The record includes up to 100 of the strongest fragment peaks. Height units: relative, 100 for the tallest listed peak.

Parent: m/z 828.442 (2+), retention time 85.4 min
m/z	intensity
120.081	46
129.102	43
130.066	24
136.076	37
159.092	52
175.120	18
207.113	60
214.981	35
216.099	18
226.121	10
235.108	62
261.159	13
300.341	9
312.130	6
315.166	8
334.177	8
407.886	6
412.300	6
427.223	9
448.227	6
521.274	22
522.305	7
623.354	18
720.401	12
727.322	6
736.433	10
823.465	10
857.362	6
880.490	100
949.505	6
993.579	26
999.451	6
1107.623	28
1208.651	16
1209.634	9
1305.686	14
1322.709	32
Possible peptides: {"SFVNTNIGSITSFLR": 0.99}
Monoisotopic mass: 1654.8679 Da
Share of listed intensity explained: 62%
Bond coverage: 11 of 14
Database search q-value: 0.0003
Protein match: Glutaredoxin-like protein (PF3D7_0606900, C6KSR7)
Location: 77-91
Organism: Plasmodium falciparum
Annotation: y8 at 880.490; b2 at 235.108; a2 at 207.113; F immonium at 120.081; y12 at 1322.709; y10 at 1107.623; y9 at 993.579; y5 at 623.354; y1 at 175.120; internal NT at 216.099; y11 at 1208.651; y12-NH3 at 1305.686; internal FL at 261.159; y7 at 823.465; y6 at 736.433; b3 at 334.177; internal VNT at 315.166; y4 at 522.305; b4 at 448.227

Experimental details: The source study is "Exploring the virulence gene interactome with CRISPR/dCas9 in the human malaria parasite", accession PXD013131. Material from Plasmodium falciparum 3D7 was analysed. Sample details: strain: 3D7. Protein digestion was performed with trypsin. Recorded with HCD fragmentation (instrument: Q Exactive HF-X).